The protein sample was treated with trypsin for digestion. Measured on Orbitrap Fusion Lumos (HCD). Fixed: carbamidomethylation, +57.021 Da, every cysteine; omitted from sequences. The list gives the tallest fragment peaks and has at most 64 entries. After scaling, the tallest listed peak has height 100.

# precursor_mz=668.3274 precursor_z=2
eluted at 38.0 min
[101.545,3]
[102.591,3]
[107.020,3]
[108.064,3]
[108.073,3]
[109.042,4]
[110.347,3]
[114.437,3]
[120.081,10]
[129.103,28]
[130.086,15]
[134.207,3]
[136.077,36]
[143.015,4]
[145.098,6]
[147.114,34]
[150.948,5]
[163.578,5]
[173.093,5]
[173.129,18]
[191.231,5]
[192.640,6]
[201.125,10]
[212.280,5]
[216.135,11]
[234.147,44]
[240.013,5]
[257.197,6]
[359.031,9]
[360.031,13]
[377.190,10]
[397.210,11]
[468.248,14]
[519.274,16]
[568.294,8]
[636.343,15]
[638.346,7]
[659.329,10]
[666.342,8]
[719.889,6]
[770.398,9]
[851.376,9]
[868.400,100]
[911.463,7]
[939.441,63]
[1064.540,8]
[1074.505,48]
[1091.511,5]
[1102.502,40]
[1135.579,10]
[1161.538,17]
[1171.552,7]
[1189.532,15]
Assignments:
mz,ion
120.081,F immonium
129.103,y1-H2O
130.086,y1-NH3
136.077,Y immonium
147.114,y1
216.135,y2-H2O
234.147,y2
377.190,b6++
397.210,y3
468.248,y4
519.274,b4
638.346,a5
666.342,b5
851.376,b7-NH3
868.400,b7
939.441,b8
1074.505,a9
1102.502,b9
1161.538,y10-H2O
1189.532,b10
Suggested sequence: RAYQFSDAYSK
Certainty: almost certain, 99%
Close rivals: -
Modified residues: none
Formula: C60H86N16O19
Calculated mass: 1334.6255 Da
Mass error: +11.0 ppm
Intensity explained: 71%
Bond coverage: 7 of 10
Order not shown by the fragments: R1-Q4